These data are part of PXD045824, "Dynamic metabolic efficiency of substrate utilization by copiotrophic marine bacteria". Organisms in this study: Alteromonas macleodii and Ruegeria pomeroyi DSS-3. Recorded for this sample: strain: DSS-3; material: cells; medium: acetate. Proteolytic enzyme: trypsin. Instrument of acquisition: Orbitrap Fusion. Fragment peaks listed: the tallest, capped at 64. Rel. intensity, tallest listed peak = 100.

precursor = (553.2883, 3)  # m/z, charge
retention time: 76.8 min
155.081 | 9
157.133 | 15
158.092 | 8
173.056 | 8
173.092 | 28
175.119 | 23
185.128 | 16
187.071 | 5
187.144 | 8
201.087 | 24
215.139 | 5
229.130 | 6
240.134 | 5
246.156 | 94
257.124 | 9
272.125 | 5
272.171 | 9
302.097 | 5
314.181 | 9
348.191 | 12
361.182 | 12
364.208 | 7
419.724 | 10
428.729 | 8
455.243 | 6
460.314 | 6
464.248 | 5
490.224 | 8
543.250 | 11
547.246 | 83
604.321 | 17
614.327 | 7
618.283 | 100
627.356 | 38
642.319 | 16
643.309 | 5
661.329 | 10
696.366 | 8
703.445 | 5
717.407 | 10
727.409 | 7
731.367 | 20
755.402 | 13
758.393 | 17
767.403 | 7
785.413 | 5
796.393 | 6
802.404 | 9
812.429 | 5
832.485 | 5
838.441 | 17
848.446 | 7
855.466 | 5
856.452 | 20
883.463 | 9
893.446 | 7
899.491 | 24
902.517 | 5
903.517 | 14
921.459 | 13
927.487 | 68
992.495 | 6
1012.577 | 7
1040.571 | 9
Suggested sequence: AAEDRVITAIAGEDAR (prob. 99%)
Mods: none; Molecular formula: C68H116N22O26; Precursor error: -0.0 ppm; Intensity explained: 78%; Bond coverage: 13 of 15; Protein: ATP-dependent protease ATPase subunit HslU (hslU, Q5LLP0); Residues: 126-141; Stretches of unproven order: D4-R5
Fragment matches:
int. TA-H2O 155.081
int. AI-CO 157.133
y1-NH3+ 158.092
int. TA 173.092
y1+ 175.119
int. AI 185.128
int. GE 187.071
int. IT-CO 187.144
int. AE 201.087
int. IT 215.139
y2-NH3+ 229.130
y2+ 246.156
b3+ 272.125
int. GED 302.097
y3+ 361.182
b8-H2O++ 419.724
b8++ 428.729
b9-H2O++ 455.243
b9++ 464.248
y4+ 490.224
b5+ 543.250
y5+ 547.246
a6+ 614.327
y6+ 618.283
y12-H2O++ 627.356
b6+ 642.319
a7+ 727.409
y7+ 731.367
b7+ 755.402
y14++ 758.393
y8+ 802.404
b8-H2O+ 838.441
b8+ 856.452
a9+ 899.491
b9+ 927.487
a10+ 1012.577
b10+ 1040.571